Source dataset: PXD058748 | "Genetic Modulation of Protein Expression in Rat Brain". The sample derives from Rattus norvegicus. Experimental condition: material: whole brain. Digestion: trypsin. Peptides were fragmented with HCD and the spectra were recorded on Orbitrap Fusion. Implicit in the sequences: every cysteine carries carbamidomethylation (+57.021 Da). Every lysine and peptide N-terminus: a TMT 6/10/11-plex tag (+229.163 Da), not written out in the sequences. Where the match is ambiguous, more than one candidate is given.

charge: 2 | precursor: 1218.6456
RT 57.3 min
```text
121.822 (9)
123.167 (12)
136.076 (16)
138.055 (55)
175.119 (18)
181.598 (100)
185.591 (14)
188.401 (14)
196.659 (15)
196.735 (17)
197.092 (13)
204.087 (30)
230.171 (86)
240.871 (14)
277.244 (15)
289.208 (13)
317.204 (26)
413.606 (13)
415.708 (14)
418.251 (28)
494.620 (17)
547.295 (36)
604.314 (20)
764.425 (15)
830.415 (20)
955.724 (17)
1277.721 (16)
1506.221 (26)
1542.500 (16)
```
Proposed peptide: STEGPETVEGTYNTVLLAIGR - fairly confident
PTMs: only the fixed ones
Molecular formula: C103[13C]4H175N26[15N]O37
Precursor mass error: +0.8 ppm
Matched intensity: 39%
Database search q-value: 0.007
Measured neutral mass: 2435.277 Da
Order not fixed by the main ion series: P5-E6, T7-E9, G10-G20
Identified fragments:
175.119,y1
1277.721,y12
317.204,b1
418.251,b2
547.295,b3
604.314,b4
830.415,b6
289.208,a1
136.076,imm. Y
230.171,cleaved tag